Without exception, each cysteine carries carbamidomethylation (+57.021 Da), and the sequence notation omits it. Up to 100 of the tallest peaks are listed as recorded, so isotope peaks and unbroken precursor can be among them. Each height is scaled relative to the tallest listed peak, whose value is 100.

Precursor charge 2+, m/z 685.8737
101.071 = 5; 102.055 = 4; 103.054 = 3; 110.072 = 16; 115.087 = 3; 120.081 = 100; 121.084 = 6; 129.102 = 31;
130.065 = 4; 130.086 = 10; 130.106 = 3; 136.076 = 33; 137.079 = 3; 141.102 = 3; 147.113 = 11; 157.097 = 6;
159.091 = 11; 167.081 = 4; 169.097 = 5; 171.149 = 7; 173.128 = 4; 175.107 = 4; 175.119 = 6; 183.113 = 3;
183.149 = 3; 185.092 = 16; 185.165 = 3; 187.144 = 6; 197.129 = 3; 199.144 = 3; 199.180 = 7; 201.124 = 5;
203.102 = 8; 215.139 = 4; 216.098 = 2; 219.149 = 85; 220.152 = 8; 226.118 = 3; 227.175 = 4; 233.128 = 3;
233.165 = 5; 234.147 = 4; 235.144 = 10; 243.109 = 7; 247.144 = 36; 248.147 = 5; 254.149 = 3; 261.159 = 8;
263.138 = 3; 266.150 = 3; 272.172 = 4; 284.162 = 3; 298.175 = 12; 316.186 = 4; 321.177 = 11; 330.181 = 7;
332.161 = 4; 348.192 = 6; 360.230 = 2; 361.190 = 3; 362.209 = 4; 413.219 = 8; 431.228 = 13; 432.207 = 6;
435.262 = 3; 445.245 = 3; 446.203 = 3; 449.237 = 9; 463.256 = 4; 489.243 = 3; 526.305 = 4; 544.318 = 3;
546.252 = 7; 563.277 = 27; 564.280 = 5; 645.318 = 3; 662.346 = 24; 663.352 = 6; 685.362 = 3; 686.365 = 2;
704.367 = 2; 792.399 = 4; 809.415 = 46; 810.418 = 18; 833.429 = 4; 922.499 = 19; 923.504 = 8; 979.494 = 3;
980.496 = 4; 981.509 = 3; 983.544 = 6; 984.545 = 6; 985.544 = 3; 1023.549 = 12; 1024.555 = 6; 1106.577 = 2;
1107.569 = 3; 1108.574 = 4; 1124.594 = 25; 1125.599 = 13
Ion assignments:
147.113  y1 +K
234.147  y2 +S
321.177  y3 +S
563.277  y5 +NQ
662.346  y6 +V
809.415  y7 +F
1023.549  y9 +TL
1124.594  y10 +T
247.144  b2 +FV
348.192  b3 +T
449.237  b4 +T
922.499  b8
129.102  y1-18
130.086  y1-17
432.207  y4-17
546.252  y5-17
645.318  y6-17
1106.577  y10-18
1107.569  y10-17
330.181  b3-18
431.228  b4-18
544.318  b5-18
219.149  a2
173.128  internal-VT-28
175.107  internal-TT-28
183.113  internal-VT-18
185.092  internal-TT-18
187.144  internal-TL-28
197.129  internal-TL-18
201.124  internal-VT
203.102  internal-TT
215.139  internal-TL
216.098  internal-QS
233.165  internal-LF-28
243.109  internal-NQ
261.159  internal-LF
298.175  internal-TTL-18
316.186  internal-TTL
360.230  internal-LFV
361.190  internal-FVN
362.209  internal-TLF
463.256  internal-TTLF
489.243  internal-FVNQ
101.071  imm(Q)
120.081  imm(F)
121.084  imm(F) 13C
130.106  y1-18 13C
220.152  a2 13C
248.147  b2 13C
564.280  y5 13C
663.352  y6 13C
810.418  y7 13C
923.504  b8 13C
1024.555  y9 13C
1108.574  y10-17 13C
1125.599  y10 13C
Best match: FVTTLFVNQSSK, 0.99
Modifications: none
Calculated mass: 1369.7242 Da
Mass error: +6.3 ppm
Intensity explained: 76%
Cleavages seen: 10 of 11
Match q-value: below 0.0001
Source protein: S-adenosylmethionine decarboxylase proenzyme (AMD1, P17707)
Location: 280-291
Order taken from the database: F1-V2

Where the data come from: The sample was prepared from Homo sapiens. The enzyme used for digestion was trypsin. MS2 spectra: HCD, acquired on Q Exactive Plus.